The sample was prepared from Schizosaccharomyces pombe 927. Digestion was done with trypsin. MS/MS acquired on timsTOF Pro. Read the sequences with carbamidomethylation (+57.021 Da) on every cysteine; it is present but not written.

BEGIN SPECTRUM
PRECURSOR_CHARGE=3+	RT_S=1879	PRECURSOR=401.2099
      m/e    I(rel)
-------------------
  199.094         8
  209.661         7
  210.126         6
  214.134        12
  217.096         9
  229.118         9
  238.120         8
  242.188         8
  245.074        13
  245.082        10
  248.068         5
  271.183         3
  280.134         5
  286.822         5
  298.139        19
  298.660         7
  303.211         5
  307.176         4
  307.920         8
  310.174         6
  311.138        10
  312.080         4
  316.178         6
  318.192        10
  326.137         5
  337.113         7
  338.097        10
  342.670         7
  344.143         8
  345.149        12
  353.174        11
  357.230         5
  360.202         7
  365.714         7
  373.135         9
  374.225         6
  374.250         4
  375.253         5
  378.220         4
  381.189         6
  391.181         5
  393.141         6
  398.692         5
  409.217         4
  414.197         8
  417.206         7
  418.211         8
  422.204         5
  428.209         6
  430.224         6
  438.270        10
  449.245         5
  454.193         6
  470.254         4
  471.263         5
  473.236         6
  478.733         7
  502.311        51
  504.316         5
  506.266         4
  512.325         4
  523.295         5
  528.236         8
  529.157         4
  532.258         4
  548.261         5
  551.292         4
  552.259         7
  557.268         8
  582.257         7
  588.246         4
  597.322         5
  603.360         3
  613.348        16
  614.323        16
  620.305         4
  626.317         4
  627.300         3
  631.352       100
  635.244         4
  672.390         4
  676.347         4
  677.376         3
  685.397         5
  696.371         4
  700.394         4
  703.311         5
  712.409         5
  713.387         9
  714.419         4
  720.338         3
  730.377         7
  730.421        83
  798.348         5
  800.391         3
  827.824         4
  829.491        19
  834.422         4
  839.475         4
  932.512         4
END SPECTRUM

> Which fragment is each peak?
| m/z | ion |
|---|---|
| 303.211 | y2+ |
| 374.250 | y3+ |
| 502.311 | y4+ |
| 631.352 | y5+ |
| 316.178 | y5++ |
| 730.421 | y6+ |
| 365.714 | y6++ |
| 829.491 | y7+ |
| 373.135 | b4+ |
| 357.230 | y3-NH3+ |
| 613.348 | y5-H2O+ |
| 614.323 | y5-NH3+ |
| 307.176 | y5-H2O++ |
| 712.409 | y6-H2O+ |
| 713.387 | y6-NH3+ |
| 471.263 | y8-NH3++ |
| 454.193 | b5-H2O+ |
| 229.118 | int EV |
| 326.137 | int DEV-H2O |
| 344.143 | int DEV |

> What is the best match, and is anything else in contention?
GADEVVEQAKR (confident, 99%)

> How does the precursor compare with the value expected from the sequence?
Theory gives m/z 401.2106; the error is then -1.7 ppm.